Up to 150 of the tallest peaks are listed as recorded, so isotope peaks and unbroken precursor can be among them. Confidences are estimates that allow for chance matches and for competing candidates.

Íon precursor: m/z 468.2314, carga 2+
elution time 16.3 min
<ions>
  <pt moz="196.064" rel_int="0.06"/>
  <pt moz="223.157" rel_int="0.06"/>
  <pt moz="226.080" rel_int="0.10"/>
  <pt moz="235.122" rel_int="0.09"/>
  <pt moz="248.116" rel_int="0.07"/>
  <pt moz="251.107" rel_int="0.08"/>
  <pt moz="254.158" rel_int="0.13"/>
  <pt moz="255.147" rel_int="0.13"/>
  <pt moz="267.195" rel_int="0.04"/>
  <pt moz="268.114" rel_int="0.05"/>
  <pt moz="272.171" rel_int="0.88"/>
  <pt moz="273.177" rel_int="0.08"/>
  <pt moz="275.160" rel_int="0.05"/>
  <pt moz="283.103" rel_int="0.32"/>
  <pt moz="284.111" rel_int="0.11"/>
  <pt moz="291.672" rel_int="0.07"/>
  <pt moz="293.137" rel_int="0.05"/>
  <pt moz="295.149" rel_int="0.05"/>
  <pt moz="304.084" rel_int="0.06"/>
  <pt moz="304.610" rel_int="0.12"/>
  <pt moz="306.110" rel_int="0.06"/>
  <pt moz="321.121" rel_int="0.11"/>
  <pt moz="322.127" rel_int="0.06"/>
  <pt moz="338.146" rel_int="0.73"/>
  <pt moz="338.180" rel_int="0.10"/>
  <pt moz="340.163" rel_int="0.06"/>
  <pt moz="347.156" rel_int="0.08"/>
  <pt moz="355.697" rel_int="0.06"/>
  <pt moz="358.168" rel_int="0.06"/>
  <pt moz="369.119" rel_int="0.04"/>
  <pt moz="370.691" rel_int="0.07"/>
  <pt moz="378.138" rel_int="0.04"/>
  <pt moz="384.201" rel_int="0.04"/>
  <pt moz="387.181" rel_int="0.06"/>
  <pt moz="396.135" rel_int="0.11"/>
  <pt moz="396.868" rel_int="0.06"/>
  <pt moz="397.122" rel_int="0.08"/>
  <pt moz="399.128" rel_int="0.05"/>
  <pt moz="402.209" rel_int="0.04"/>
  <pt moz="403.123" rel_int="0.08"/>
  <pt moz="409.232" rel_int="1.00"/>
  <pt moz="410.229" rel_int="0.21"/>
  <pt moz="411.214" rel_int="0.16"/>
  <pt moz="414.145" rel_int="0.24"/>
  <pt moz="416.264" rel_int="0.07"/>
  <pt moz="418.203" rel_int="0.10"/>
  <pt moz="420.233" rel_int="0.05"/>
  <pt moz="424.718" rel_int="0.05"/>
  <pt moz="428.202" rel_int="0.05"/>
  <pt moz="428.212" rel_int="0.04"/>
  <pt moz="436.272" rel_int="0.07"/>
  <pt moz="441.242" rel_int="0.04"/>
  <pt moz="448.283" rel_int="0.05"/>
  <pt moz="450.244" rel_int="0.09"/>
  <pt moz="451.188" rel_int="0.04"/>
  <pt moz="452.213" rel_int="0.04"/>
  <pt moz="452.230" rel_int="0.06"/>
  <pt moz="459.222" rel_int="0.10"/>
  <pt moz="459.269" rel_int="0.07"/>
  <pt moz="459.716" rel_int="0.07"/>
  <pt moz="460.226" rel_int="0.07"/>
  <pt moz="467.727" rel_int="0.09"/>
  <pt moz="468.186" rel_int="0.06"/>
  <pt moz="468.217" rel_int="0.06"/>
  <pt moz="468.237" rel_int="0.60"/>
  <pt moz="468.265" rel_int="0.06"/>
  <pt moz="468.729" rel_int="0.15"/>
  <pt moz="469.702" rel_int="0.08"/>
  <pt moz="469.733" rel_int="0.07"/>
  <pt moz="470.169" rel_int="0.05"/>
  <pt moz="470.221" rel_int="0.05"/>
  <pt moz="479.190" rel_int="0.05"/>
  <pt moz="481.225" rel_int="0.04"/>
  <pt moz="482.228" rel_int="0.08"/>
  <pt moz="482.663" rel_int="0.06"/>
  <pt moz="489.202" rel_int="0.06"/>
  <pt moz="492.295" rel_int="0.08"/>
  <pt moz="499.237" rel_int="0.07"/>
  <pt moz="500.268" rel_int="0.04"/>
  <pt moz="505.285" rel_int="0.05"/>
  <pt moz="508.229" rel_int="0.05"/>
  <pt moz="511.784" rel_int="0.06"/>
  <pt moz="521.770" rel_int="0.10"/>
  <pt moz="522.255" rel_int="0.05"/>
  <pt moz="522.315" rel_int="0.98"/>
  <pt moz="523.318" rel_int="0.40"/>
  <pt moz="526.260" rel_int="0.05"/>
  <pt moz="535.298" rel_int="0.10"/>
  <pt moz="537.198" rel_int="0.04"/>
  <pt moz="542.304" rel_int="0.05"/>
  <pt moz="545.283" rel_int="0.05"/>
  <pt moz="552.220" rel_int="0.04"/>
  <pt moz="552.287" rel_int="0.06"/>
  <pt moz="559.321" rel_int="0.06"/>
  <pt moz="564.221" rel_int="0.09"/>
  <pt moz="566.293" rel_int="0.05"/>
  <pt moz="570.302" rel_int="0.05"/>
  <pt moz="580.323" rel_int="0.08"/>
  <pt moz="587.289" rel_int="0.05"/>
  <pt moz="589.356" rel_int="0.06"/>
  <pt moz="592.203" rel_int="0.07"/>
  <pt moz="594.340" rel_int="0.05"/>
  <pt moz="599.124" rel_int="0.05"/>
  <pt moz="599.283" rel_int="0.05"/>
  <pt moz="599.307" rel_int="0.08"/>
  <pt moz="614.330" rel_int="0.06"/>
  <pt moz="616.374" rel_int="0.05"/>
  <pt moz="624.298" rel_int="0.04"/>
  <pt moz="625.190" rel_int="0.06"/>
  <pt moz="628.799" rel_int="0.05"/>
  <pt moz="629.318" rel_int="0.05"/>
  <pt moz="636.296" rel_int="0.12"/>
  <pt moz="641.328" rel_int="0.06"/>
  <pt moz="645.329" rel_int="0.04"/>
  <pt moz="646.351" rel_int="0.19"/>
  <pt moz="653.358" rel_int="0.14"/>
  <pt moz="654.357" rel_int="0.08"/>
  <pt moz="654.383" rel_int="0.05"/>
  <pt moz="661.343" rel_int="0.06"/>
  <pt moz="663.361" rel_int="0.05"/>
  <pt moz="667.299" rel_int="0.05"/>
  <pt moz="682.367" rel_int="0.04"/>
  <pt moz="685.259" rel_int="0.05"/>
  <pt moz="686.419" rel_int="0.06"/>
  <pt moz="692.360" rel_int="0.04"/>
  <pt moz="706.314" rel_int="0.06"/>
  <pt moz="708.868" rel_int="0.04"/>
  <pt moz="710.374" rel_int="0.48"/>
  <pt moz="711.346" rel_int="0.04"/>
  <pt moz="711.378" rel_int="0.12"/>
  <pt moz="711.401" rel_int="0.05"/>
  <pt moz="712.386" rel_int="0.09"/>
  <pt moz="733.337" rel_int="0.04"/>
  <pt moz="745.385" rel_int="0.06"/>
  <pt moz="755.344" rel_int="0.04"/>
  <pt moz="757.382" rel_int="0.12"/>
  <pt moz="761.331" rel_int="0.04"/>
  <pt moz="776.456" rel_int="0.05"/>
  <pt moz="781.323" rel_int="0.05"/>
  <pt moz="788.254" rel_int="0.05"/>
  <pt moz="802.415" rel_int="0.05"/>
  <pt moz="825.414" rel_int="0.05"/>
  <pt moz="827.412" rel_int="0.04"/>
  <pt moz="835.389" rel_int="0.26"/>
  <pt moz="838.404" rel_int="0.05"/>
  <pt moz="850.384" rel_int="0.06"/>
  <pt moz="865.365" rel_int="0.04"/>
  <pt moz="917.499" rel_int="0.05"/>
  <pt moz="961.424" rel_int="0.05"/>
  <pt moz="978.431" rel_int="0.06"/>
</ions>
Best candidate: [Gln->pyro-Glu]-QNGMIHPR
Probability correct: 99%
Next best: none close
Modifications: cyclisation to pyroglutamate on the N-terminus; Matched intensity: 36%; Cleavages seen: 6 of 7
Matched peaks:
b2 226.08
y2-NH3 255.15
y2 272.17
y2+i 273.18
b3 283.10
y6²⁺ 355.70
b4-H2O 396.14
b4-NH3 397.12
y3 409.23
b4 414.15
precursor-H2O²⁺ 459.22
precursor-NH3²⁺ 459.72
y4-NH3 505.29
y4 522.32
y4+i 523.32
y5 653.36
y5+i 654.36
y6 710.37
y6+i 711.38
y6+2i 712.39
b7 761.33

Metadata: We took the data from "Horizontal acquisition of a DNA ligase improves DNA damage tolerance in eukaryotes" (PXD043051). Material from Adineta vaga was analysed. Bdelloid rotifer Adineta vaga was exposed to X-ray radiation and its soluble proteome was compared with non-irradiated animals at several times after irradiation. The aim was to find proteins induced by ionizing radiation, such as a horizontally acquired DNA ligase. Sample conditions: material: whole animal soluble protein extract. Protease: trypsin. Instrument used: timsTOF Pro.